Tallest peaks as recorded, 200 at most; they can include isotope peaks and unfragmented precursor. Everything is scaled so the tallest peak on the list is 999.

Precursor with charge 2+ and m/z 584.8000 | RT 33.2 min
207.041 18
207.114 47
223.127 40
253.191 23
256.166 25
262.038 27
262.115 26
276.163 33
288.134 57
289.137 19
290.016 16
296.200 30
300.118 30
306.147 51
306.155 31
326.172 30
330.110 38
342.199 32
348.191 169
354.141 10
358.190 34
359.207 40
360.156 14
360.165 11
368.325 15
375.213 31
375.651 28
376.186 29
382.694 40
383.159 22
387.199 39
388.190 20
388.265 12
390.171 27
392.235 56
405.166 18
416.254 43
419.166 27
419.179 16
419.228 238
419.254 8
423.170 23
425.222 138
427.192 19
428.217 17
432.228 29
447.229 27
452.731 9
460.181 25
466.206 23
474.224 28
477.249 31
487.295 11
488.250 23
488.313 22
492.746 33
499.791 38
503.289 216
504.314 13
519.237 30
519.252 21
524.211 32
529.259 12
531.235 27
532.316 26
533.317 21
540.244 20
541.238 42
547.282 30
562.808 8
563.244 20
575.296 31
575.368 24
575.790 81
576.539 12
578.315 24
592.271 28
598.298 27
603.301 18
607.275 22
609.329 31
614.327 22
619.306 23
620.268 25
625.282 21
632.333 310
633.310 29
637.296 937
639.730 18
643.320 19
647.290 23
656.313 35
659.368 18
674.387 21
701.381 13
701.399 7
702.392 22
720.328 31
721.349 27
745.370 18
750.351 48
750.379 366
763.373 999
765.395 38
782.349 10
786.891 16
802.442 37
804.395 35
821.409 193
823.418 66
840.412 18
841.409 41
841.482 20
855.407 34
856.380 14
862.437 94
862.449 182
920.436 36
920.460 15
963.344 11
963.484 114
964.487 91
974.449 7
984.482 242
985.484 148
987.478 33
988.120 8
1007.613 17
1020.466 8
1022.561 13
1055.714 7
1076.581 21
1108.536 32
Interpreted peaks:
  637.296 y5
  750.379 y6
  984.482 y8
  419.228 b4
  821.409 y7
  348.191 b3
  985.484 y8 iso1
  425.222 y3
  575.790 prec-H2O 2+
  804.395 y7-NH3
  492.746 y8 2+
  300.118 int(PDS)
  326.172 int(LPD)
  532.316 b5
  620.268 y5-NH3
  540.244 y4
Proposed peptide: AIYALPDSYR [0.99]
Modifications: none
Backbone bonds with an ion: 6 of 9
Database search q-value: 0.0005
Species: Caulobacter vibrioides

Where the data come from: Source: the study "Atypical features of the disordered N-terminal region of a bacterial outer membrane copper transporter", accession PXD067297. The biological material was derived from Caulobacter vibrioides NA1000. Recorded for this sample: strain: NA1000; medium: PYE. enzyme=trypsin. Mass spectrometer: timsTOF Pro.